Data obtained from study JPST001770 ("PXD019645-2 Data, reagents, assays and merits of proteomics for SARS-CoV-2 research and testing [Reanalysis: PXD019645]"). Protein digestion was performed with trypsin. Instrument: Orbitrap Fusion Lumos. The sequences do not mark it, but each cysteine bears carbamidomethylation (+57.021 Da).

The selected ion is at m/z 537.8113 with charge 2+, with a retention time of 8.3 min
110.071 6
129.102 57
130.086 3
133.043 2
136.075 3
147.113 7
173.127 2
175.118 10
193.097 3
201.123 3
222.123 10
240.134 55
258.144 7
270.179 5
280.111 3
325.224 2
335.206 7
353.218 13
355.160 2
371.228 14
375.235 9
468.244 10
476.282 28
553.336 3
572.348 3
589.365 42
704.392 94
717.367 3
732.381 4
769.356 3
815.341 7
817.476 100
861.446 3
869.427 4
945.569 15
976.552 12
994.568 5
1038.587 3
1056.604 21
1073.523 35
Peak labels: y1+ = 175.118 | y3+ = 375.235 | y4+ = 476.282 | y5+ = 589.365 | y6+ = 704.392 | y7+ = 817.476 | y8+ = 945.569 | b2+ = 258.144 | b3+ = 371.228 | b2-H2O+ = 240.134 | b3-H2O+ = 353.218 | b4-H2O+ = 468.244 | internal-SL-CO = 173.127 | internal-SL = 201.123
Sequences that fit: {"EKIDLTSLR": "99%"}
Modified residues: none
Precursor mass error: -0.0 ppm
Intensity explained: 65%
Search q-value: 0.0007
Residues the ladder does not order: S7-L8